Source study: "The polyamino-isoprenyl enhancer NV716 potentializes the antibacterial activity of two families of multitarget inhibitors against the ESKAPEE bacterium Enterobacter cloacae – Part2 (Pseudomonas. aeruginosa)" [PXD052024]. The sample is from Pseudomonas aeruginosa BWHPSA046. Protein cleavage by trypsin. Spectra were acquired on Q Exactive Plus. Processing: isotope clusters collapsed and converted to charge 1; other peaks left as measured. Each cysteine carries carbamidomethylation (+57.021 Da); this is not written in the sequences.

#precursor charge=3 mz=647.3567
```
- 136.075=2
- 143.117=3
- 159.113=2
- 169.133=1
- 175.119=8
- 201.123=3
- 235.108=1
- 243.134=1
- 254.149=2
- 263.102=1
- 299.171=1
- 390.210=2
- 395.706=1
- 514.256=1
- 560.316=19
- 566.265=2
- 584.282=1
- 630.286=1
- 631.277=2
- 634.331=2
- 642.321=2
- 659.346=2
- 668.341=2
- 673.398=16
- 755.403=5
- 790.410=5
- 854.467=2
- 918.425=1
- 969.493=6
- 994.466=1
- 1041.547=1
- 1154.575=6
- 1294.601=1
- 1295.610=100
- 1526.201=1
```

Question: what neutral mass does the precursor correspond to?
1939.048 Da, from (m/z − 1.00728) × 3.

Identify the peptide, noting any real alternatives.
IERN[+0.9840]GALVDANLLGIQSR
Estimated confidence: secure

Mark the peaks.
- 175.119: y1
- 243.134: b2
- 299.171: internal ANL
- 390.210: y3
- 514.256: b4
- 560.316: y5
- 634.331: b12(2+)
- 642.321: b6
- 673.398: y6
- 755.403: b7
- 854.467: b8
- 969.493: b9
- 1154.575: b11

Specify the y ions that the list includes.
y1, y3, y5 and y6.

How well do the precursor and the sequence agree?
The error is -0.2 ppm, given a calculated m/z of 647.3568.

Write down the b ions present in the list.
b2, b4, b6, b7, b8, b9, b11 and b12.